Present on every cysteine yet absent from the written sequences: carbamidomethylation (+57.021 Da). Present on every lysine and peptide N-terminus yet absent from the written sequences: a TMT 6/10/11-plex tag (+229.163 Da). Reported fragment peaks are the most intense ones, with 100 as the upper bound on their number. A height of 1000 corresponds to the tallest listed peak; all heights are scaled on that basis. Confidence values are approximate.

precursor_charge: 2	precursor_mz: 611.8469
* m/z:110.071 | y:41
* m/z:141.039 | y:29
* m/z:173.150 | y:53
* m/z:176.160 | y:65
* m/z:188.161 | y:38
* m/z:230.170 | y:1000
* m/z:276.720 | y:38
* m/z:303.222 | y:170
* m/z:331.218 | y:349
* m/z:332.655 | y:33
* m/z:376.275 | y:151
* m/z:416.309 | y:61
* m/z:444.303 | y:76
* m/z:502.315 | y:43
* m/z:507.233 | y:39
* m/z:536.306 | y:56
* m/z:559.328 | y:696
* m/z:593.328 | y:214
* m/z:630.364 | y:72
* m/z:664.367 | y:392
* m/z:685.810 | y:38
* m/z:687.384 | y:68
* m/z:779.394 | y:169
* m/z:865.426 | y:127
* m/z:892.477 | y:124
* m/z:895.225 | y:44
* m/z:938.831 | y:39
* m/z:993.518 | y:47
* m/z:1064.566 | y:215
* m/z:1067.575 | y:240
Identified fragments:
230.170	tag ion
303.222	a1
331.218	b1
376.275	y1
416.309	a2
444.303	b2
536.306	y2
559.328	b3
593.328	y3
630.364	b4
664.367	y4
687.384	b5
779.394	y5
892.477	y6
Candidate: TIDAGCK, very strong, 99%
Mods: only the fixed ones
Share of listed intensity explained: 76%
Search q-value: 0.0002
Protein match: Dual specificity mitogen-activated protein kinase kinase 6 (MAP2K6, P52564)
Position in protein: 211-217
Organism: Homo sapiens
Measured neutral mass: 1221.679 Da
Order taken from the database: none

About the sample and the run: Origin (species): Homo sapiens. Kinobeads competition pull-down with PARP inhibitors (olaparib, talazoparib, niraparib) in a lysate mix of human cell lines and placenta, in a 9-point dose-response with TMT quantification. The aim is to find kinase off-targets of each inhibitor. Lysate mix (HEK293, K-562, placenta, HepG2) incubated with kinobeads and inhibitor dose series (30 uM start, 5-fold dilution); TMT labelled, no offline fractionation, Orbitrap LC-MS/MS. Conditions of this sample: material: lysate mix of HEK293, K-562, HepG2 cells and placenta; method: kinobeads pull-down, TMT labelled. Cleaved with trypsin.